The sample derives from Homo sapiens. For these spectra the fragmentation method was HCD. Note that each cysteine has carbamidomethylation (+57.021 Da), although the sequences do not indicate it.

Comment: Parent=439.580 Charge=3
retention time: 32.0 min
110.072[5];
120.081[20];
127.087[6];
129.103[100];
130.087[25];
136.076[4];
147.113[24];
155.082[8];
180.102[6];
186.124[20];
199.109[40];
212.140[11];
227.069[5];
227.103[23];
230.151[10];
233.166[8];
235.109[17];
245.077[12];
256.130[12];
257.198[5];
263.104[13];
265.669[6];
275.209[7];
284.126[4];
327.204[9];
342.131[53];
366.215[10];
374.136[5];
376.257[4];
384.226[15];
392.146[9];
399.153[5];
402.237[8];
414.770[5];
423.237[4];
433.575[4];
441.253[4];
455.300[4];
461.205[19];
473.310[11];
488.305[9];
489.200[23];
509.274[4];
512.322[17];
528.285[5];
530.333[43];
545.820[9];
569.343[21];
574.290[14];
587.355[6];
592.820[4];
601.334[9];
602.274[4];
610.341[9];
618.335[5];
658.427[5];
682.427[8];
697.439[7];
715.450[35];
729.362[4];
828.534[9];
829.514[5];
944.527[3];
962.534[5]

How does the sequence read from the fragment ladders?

In neutral form, the 3+ precursor at m/z 439.580 has a mass of 1315.718 Da.

y series read C-terminus first; origin at water plus a proton (19.018):
y1 147.113: +128.095 = K
y2 275.209: +128.096 = K
y3 376.257: +101.048 = T
y4 473.310: +97.053 = P
y5 530.333: +57.023 = G
y6 658.427: +128.094 = K
y7 715.450: +57.023 = G
y8 828.534: +113.084 = L/I
From the final y ion to the full peptide (MH+): 488.19 = an unresolved gap

b ladder, read from the N-terminal end, beginning with a proton (1.007):
b2 227.103: +226.096 = a gap that could be E + P
b3 342.131: +115.028 = D
b4 489.200: +147.069 = F

These singly charged ions give only part of the sequence: [gap 226.096]DFLGKGPTKK. Each L may be isoleucine.

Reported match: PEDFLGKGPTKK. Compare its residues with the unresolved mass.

226.096 Da is PE, whose residues add up to 226.095.
The peptide's calculated mass is 1315.714 Da.

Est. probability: 0.99
Matched peaks:
  120.081 imm F
  127.087 GP-28 internal
  129.103 y1-18
  130.087 y1-17
  147.113 y1
  155.082 GP internal
  186.124 GK internal
  199.109 a2
  212.140 TK-18 internal
  227.069 ED-18 internal
  227.103 b2
  230.151 TK internal
  235.109 DF-28 internal
  245.077 ED internal
  256.130 GPT internal
  257.198 y2-18
  263.104 DF internal
  265.669 y5^2
  275.209 y2
  327.204 PTK internal
  342.131 b3
  374.136 EDF-18 internal
  376.257 y3
  384.226 KGPT internal
  392.146 EDF internal
  414.770 y8^2
  433.575 p-18^3
  455.300 y4-18
  461.205 a4
  473.310 y4
  488.305 y9^2
  489.200 b4
  512.322 y5-18
  530.333 y5
  545.820 y10^2
  601.334 y11-18^2
  610.341 y11^2
  658.427 y6
  697.439 y7-18
  715.450 y7
  828.534 y8